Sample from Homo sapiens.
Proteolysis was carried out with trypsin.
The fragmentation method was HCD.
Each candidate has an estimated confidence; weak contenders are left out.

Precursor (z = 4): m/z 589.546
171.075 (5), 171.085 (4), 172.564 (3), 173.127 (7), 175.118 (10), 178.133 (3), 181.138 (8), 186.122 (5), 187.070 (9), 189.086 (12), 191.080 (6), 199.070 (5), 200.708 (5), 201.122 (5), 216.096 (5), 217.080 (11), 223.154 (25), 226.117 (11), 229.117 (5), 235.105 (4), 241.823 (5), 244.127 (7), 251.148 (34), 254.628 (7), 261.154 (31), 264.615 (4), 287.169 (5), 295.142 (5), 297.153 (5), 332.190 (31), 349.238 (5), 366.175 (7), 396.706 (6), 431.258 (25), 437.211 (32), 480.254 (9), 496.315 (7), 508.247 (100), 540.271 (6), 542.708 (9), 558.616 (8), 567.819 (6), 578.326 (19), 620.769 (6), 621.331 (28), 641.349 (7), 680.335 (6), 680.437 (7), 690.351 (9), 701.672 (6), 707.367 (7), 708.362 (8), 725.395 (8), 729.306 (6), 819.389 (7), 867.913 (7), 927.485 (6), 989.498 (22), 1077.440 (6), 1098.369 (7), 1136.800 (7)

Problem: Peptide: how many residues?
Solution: Residue count: 21.

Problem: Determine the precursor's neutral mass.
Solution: 2354.155 Da, found by subtracting 1.00728 from the m/z and multiplying the difference by 4.

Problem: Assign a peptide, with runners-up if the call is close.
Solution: HIDAALSEENTGKTYFFVANK
P(correct): 99%
Alternative assignments: none in contention

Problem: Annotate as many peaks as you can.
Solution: internal LS-28 at 173.127, internal GK at 186.122, internal DA at 187.070, internal SE-28 at 189.086, internal SE-18 at 199.070, internal LS at 201.122, internal NT at 216.096, internal SE at 217.080, a2 at 223.154, internal ID at 229.117, y2-17 at 244.127, b2 at 251.148, b5(2+) at 254.628, y2 at 261.154, internal TGK at 287.169, internal FF at 295.142, y3 at 332.190, b3 at 366.175, y4 at 431.258, b4 at 437.211, a5 at 480.254, b5 at 508.247, y5 at 578.326, b6 at 621.331, b7-18 at 690.351, b7 at 708.362, y6 at 725.395, b8-18 at 819.389, y15(2+) at 867.913, y8 at 989.498